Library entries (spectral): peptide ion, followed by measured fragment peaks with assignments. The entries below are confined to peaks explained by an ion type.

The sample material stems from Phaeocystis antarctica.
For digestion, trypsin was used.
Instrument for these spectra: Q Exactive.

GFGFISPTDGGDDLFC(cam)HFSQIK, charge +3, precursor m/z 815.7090
177.102 -- 99 = a2;
185.092 -- 14 = internal SP;
199.108 -- 10 = internal PT;
201.123 -- 28 = internal IS;
205.097 -- 75 = b2;
260.197 -- 14 = y2;
262.118 -- 100 = b3;
314.136 -- 13 = internal PTD;
381.191 -- 68 = a4;
409.186 -- 28 = b4;
475.288 -- 39 = y4;
622.355 -- 34 = y5;
759.413 -- 29 = y6;
762.346 -- 27 = y13++;
819.865 -- 26 = y14++;
870.386 -- 32 = y15++;
918.917 -- 50 = y16++;
919.418 -- 78 = y16++ M+1;
962.435 -- 14 = y17++;
1066.507 -- 32 = y8;
1179.585 -- 12 = y9;
1294.623 -- 25 = y10;
1523.688 -- 37 = y13
Match confidence: 99%

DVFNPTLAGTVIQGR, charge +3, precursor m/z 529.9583
120.081 -- 100 = imm F;
158.092 -- 14 = y1-NH3;
175.119 -- 62 = y1;
187.107 -- 77 = a2;
215.101 -- 18 = b2;
360.199 -- 21 = y3;
473.283 -- 37 = y4;
572.351 -- 14 = y5;
730.416 -- 24 = y7;
783.447 -- 15 = y8-H2O;
801.461 -- 13 = y8
Match confidence: 90%

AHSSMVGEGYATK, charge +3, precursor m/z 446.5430
102.055 -- 52 = imm E;
104.053 -- 32 = imm M;
110.071 -- 77 = imm H;
129.102 -- 100 = y1-H2O;
130.086 -- 36 = y1-NH3;
136.075 -- 81 = imm Y;
145.097 -- 13 = internal AT-CO;
147.112 -- 63 = y1;
159.076 -- 34 = internal GE-CO;
173.092 -- 16 = internal AT;
187.071 -- 36 = internal GE;
193.097 -- 22 = internal GY-CO;
209.103 -- 73 = b2;
221.092 -- 22 = internal GY;
230.149 -- 14 = y2-H2O;
248.160 -- 63 = y2;
296.133 -- 17 = b3;
319.198 -- 46 = y3;
365.156 -- 54 = b4-H2O;
383.166 -- 29 = b4;
486.211 -- 16 = a5;
496.195 -- 47 = b5-H2O;
514.208 -- 57 = b5;
539.281 -- 71 = y5;
725.346 -- 65 = y7
Match confidence: 99%

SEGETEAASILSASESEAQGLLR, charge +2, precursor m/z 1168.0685
175.118 -- 7 = y1;
187.070 -- 6 = internal EG;
217.080 -- 9 = b2;
288.118 -- 5 = internal GET;
288.201 -- 7 = y2;
458.304 -- 6 = y4;
615.217 -- 6 = b6-H2O;
657.401 -- 8 = y6;
686.259 -- 19 = b7-H2O;
757.292 -- 9 = b8-H2O;
775.309 -- 10 = b8;
873.478 -- 19 = y8;
1089.541 -- 38 = y10;
1160.575 -- 38 = y11;
1247.614 -- 91 = y12;
1360.698 -- 100 = y13;
1473.782 -- 27 = y14;
1560.823 -- 44 = y15;
1702.889 -- 19 = y17;
1703.901 -- 26 = y17 M+1
Match confidence: 99%